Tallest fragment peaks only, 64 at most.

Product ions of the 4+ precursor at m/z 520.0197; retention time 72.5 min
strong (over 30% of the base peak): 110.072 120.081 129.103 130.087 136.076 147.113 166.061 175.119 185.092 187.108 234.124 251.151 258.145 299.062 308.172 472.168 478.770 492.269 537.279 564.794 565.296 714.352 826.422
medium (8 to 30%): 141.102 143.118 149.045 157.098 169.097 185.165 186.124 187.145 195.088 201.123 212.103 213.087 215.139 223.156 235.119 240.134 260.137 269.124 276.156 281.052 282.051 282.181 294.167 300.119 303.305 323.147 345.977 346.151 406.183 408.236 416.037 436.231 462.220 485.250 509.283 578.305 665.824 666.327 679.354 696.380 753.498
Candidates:
- IHGQTIPSDGDIFTYTRR (confident)
Calculated monoisotopic mass: 2076.0389 Da | Explained intensity: 56% | Cleavages seen: 10 of 17 | Organism: Mus musculus | Order not fixed by the main ion series: I1-H2, S8-D9, G10-D11, I12-F13, T14-R17
Annotation: 110.072 [immonium H]; 120.081 [immonium F]; 136.076 [immonium Y]; 157.098 [internal PS-CO]; 175.119 [y1]; 185.092 [internal PS]; 187.145 [internal TI-CO]; 195.088 [internal HG]; 215.139 [internal TI]; 223.156 [a2]; 251.151 [b2]; 260.137 [b5-H2O 2+]; 300.119 [internal PSD]; 308.172 [b3]; 323.147 [internal HGQ]; 408.236 [a4]; 436.231 [b4]; 472.168 [internal PSDGD]; 478.770 [y7 2+]; 509.283 [a5]; 537.279 [b5]; 564.794 [y9 2+]; 565.296 [y9 2+ isotope]; 578.305 [y4-NH3]; 665.824 [y11 2+]; 666.327 [y11 2+ isotope]; 679.354 [y5-NH3]; 696.380 [y5]; 714.352 [y12 2+]; 826.422 [y6-NH3]

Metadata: The sample derives from Mus musculus. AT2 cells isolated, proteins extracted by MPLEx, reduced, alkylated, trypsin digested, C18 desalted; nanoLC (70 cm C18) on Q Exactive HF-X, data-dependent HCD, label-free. Sample conditions: strain: C57BL/6J; material: isolated lung alveolar type 2 cells; genotype: Sftpc I73T knock-in with Emc3 deletion in AT2 cells (I73T/CreERT;Emc3 flox/flox). Digestion protease: trypsin. Ions fragmented via HCD.